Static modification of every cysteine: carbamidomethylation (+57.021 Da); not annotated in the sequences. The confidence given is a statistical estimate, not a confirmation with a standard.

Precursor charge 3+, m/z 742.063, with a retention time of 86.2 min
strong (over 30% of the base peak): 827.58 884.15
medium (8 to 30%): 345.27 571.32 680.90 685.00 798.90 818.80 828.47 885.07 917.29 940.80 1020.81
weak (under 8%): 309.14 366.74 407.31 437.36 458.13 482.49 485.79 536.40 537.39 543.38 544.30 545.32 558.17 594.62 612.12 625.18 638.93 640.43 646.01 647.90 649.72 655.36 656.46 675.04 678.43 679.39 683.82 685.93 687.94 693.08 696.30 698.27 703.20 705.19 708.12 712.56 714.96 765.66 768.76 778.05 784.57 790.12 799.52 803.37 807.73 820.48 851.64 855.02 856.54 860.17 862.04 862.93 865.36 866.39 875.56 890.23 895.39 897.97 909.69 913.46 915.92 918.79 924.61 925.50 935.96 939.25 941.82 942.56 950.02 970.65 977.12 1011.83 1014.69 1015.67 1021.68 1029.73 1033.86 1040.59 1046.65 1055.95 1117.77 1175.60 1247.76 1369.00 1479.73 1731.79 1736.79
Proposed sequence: LACLIGVEGGHSLDNSLSILR [0.99]
Modified residues: only the fixed ones | Molecular formula: C95H162N28O31S | Calculated mass: 2223.1682 Da | Backbone bonds with an ion: 11 of 20 | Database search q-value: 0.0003 | Protein: Dipeptidase 2 (DPEP2, Q9H4A9)
Ions assigned: y16++ at 827.58; y17++ at 884.15; y19+++ at 680.90; y18++ at 940.80; y19++ at 1020.81; b5 at 571.32; y13++ at 685.00; y16-H2O++ or y16-NH3++ at 818.80; y8 at 917.29; b3 at 345.27; y15++ at 798.90; b17 at 1736.79; b9 at 913.46; b15++ at 768.76; y12++ at 656.46; b9-H2O at 895.39; y20++ at 1055.95; b4 at 458.13; b8 at 856.54

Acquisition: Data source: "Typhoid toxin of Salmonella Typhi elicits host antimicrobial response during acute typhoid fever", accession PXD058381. Sample origin: Homo sapiens. Recorded for this sample: material: blood plasma, immunodepleted of 14 abundant proteins. Enzyme used for proteolysis: trypsin. MS/MS on LTQ Orbitrap Elite, fragmentation by CID. Fragments were measured at unit resolution, so match them within 0.5 m/z.